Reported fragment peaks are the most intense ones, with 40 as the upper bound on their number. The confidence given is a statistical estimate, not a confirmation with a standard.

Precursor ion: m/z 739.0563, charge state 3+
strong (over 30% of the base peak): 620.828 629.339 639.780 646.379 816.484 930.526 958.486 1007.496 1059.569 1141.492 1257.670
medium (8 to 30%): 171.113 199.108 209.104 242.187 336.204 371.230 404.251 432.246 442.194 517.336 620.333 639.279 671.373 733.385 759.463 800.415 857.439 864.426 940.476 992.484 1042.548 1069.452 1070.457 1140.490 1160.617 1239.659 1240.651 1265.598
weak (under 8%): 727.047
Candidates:
1. IKSENVEGTPTENGLELGSLK (prob. 99%)
PTMs: none | Matched intensity: 71% | Bond coverage: 13 of 20 | Observed mass: 2214.147 Da | Residues whose order the peaks leave open: I1-K2, S3-V6, G18-K21
Matched peaks:
y_12++ 629.339
b_9 958.486
y_9 930.526
y_8 816.484
y_12 1257.670
y_6 646.379
y_10 1059.569
y_12-NH3++ 620.828
b_9-H2O 940.476
y_11 1160.617
y_5 517.336
y_4 404.251
y_12-H2O++ 620.333
b_6 671.373
y_7 759.463
b_7 800.415
b_8 857.439
y_12-NH3 1240.651
int. TP 199.108
int. GL 171.113
precursor-NH3+++ 733.385
y_7-H2O++ 371.230
y_10-NH3 1042.548
b_2 242.187
y_12-H2O 1239.659
int. PTEN 442.194
Likely co-fragmented peptide: VVHAFDMEDLGDK, charge 2, m/z 738.35; its peaks: b_3 336.204, y_4 432.246, y_9 1069.452, y_10 1140.490

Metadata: Sample: Cricetulus griseus. Recorded for this sample: strain: CHO-K1GS (non-antibody producing); material: cell pellet; medium: CD FortiCHO with 4 mM L-glutamine; treatment: cycloheximide before harvest; dose: 100 µg/ml for 5 min; time: 96 h (exponential phase). Digest: trypsin. Measured on Orbitrap Eclipse (HCD).